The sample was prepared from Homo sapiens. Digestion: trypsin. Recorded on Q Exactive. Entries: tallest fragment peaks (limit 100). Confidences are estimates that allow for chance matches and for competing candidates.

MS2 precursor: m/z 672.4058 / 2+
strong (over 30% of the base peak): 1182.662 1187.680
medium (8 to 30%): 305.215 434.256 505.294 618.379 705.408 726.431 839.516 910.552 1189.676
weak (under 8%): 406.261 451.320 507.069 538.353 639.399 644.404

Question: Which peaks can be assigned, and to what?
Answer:
451.320  y1
538.353  y2
639.399  y3
726.431  y4
839.516  y5
910.552  y6
434.256  b1
505.294  b2
618.379  b3
705.408  b4
406.261  a1
305.215  tag ion

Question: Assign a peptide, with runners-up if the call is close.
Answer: {"(tmtpro)-EAISTSK(tmtpro)": 0.99}

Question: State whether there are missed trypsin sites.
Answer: None.

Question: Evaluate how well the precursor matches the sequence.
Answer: Error +1.3 ppm vs. calculated m/z 672.4049.

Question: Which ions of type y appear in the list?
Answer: y1, y2, y3, y4, y5 and y6.